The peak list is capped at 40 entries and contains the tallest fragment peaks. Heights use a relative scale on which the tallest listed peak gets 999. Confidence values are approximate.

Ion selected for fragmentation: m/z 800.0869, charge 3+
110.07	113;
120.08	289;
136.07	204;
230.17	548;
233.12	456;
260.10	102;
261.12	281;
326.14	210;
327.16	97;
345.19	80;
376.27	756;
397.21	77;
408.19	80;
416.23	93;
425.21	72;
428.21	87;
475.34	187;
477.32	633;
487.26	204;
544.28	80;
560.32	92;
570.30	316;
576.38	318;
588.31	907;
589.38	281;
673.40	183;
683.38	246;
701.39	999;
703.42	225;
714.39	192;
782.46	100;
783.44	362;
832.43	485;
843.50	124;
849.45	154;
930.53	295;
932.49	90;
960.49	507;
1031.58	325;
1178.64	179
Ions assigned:
- 376.27: y1 +K[TMT6plex]
- 477.32: y2 +T
- 576.38: y3 +V
- 843.50: y6 +N[Ammonia-loss]GL
- 930.53: y7 +S
- 1031.58: y8 +T
- 1178.64: y9 +F
- 345.19: b1 +[TMT6plex]-D
- 416.23: b2 +A
- 487.26: b3 +A
- 588.31: b4 +T
- 701.39: b5 +I
- 832.43: b6 +M
- 960.49: b7 +Q
- 570.30: b4-H2O
- 683.38: b5-H2O
- 560.32: a4
- 673.40: a5
- 932.49: a7
- 233.12: internal PY-CO
- 260.10: internal MQ
- 261.12: internal PY
- 408.19: internal PYF
- 120.08: immonium F
- 136.07: immonium Y
- 230.17: intact tag
Best match: [TMT6plex]-DAATIMQPYFTSN[Ammonia-loss]GLVTK[TMT6plex]
P(correct): 0.70

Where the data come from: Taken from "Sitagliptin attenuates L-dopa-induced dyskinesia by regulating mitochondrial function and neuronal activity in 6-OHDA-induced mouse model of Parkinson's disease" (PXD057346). The sample was sourced from Mus musculus. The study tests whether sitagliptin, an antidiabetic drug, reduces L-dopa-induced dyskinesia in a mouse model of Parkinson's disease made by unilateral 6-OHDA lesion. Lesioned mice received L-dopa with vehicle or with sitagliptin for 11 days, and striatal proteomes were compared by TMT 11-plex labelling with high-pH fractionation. Experimental condition: run type: fraction series; material: striatum; mixed conditions: vehicle + L-dopa and sitagliptin + L-dopa; fraction: fraction 09. Proteins were proteolysed with trypsin. The fragmentation method was HCD, and the measurements were made on Orbitrap Exploris 240.